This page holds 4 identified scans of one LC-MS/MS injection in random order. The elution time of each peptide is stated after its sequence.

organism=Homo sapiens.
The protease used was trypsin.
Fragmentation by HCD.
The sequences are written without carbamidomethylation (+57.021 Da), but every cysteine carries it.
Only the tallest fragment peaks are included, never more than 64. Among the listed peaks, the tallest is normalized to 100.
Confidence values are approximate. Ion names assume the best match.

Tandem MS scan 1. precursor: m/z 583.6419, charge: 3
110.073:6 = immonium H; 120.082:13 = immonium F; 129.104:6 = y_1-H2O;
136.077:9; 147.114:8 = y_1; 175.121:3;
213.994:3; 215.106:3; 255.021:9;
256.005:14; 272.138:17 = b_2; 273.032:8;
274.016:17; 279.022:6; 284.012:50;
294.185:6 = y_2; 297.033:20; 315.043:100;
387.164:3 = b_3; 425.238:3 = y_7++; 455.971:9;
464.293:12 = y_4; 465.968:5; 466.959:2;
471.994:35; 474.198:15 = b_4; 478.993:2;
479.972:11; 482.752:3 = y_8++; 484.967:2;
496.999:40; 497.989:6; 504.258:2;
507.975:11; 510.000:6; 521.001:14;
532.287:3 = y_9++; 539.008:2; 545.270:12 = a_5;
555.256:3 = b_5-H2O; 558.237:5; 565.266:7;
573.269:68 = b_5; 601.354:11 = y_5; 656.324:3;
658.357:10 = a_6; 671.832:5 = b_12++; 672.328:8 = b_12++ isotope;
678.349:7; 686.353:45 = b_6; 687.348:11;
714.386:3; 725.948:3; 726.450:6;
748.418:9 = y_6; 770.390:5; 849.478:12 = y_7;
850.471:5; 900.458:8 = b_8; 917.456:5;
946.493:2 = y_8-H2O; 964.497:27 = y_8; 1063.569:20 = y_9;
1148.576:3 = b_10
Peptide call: RN(+0.98)DSVIVDTFHGLFK
Confidence: 99%
tR = 55.6 min

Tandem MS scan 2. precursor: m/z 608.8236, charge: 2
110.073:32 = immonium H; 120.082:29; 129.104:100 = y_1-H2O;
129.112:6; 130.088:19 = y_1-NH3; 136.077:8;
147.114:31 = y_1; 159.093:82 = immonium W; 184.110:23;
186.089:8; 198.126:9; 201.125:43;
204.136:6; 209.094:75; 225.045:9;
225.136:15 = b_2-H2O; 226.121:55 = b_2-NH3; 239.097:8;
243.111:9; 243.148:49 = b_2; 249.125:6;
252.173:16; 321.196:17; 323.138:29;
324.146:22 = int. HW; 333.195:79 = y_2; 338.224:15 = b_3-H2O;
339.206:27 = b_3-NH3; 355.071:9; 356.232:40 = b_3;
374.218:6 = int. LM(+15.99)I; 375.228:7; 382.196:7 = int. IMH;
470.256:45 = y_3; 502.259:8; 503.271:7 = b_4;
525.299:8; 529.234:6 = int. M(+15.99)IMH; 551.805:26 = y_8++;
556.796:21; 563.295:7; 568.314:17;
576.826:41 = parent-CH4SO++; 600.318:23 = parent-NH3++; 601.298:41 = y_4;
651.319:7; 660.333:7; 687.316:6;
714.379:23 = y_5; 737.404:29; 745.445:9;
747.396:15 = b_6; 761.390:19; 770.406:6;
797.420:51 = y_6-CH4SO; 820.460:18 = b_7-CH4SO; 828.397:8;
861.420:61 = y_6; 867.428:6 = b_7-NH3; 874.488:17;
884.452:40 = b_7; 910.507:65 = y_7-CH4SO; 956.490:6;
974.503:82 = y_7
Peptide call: NKLM(+15.99)IMHWK
Confidence: 99%
tR = 38.1 min

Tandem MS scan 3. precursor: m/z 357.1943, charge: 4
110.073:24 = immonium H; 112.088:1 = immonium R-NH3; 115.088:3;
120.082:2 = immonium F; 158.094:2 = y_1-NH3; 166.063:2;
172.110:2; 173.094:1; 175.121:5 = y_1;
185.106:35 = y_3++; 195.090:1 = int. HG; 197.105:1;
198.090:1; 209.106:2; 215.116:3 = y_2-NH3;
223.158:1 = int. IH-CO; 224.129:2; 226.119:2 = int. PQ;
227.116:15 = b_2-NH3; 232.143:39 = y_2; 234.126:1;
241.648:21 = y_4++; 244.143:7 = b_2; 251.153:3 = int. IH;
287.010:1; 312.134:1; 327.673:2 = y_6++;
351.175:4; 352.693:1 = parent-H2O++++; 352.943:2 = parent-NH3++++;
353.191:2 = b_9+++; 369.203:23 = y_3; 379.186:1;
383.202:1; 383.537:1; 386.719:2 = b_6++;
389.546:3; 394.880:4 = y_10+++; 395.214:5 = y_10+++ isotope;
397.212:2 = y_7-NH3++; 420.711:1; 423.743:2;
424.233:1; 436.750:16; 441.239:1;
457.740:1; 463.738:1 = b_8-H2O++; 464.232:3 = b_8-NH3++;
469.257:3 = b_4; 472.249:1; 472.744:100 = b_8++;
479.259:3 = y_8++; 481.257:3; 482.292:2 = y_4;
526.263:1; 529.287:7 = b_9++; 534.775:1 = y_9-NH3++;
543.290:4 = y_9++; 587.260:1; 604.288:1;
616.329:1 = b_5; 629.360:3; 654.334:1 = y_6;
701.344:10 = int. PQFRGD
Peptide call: SRPQFRGDIHGR
Confidence: 99%
tR = 27.0 min

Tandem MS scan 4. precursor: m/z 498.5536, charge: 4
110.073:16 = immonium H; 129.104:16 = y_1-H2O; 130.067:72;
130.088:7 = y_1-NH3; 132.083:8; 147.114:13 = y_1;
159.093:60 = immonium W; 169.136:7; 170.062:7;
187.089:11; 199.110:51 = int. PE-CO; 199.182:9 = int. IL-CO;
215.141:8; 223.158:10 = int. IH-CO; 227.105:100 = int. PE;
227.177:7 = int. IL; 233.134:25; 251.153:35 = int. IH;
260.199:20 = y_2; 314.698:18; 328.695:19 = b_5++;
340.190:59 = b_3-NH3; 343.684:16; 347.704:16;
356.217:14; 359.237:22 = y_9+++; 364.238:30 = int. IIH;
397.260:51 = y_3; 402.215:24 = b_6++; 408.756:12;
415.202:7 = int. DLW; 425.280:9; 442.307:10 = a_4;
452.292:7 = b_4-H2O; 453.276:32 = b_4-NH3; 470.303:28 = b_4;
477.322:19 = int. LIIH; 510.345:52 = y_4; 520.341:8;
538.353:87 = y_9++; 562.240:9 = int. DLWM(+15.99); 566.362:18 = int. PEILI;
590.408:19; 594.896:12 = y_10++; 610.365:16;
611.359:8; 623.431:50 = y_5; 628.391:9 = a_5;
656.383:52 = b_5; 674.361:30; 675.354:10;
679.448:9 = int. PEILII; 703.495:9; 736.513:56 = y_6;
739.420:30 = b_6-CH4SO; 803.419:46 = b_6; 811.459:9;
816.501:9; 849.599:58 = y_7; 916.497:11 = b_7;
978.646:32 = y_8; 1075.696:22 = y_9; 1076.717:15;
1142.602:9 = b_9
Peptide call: KLDLWM(+15.99)LPEILIIHLK
Confidence: 99%
tR = 60.7 min